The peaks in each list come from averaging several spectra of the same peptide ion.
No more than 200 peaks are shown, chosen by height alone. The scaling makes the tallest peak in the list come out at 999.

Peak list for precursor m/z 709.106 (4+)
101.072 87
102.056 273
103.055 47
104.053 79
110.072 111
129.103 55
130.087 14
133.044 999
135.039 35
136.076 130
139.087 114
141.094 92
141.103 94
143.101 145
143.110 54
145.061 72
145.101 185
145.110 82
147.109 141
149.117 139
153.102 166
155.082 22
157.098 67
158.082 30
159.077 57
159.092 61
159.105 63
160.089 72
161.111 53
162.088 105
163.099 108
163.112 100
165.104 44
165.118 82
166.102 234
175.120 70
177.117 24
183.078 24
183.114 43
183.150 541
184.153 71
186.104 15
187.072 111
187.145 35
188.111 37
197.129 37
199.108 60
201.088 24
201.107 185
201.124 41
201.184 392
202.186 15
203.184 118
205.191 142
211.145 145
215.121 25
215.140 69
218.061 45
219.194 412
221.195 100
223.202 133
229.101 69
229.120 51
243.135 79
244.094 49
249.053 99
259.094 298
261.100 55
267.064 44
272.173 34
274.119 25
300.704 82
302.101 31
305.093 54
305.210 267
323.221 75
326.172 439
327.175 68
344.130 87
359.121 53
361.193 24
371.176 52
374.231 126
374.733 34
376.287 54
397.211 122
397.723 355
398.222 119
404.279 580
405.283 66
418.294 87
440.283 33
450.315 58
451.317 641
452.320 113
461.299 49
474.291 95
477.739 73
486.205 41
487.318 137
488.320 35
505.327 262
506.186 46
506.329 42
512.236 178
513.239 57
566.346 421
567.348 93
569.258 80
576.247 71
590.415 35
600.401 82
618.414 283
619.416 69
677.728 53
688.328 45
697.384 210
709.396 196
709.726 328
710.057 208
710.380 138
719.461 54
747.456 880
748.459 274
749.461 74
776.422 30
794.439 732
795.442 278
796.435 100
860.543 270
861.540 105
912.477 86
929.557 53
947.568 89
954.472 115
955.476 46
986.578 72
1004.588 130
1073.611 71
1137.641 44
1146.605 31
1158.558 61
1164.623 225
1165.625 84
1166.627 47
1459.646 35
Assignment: [+304.2054]-VTLELSGC[+57.0215]PIDADGFC[+57.0215]PMDK[+304.2054]
P(correct): 99%
Also possible: none
Chemical formula: C108[13C]14H197N29[15N]2O39S3 | Calculated monoisotopic mass: 2832.3957 Da | Protein match: Glucose-1-phosphatase (agp, P19926) | Organism: Escherichia coli
Peak annotations: imm. E 102.056, imm. M 104.053, imm. C(cam) 133.044, int ADG 244.094, int DAD 302.101, int SGC[+57.0215] 305.093, whole tag 305.210, int PID 326.172, int PID 13C 327.175, int PMD 344.130, int DADG 359.121, int C[+57.0215]PI 371.176, a1+ 376.287, int PIDA 397.211, y4++ 397.723, y4++ 13C 398.222, b1+ 404.279, b1+ 13C 405.283, y1+ 451.317, y1+ 13C 452.320, y5++ 477.739, int C[+57.0215]PID 486.205, b2-H2O+ 487.318, b2-H2O+ 13C 488.320, b2+ 505.327, b2+ 13C 506.329, int PIDAD 512.236, int PIDAD 13C 513.239, y2+ 566.346, y2+ 13C 567.348, int PIDADG 569.258, a3+ 590.415, b3-H2O+ 600.401, b3+ 618.414, b3+ 13C 619.416, y3+ 697.384, a4+ 719.461, b4+ 747.456, b4+ 13C 748.459, b4+ 13C2 749.461, y4-H2O+ 776.422, y4+ 794.439, y4+ 13C 795.442, y4+ 13C2 796.435, b5+ 860.543, b5+ 13C 861.540, b6-H2O+ 929.557, b6+ 947.568, y5+ 954.472, y5+ 13C 955.476, b7-H2O+ 986.578, b7+ 1004.588, b8-H2O+ 1146.605, y7+ 1158.558, b8+ 1164.623, b8+ 13C 1165.625, b8+ 13C2 1166.627, y10+ 1459.646

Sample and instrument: Organism: Escherichia coli. Fragmentation method: HCD.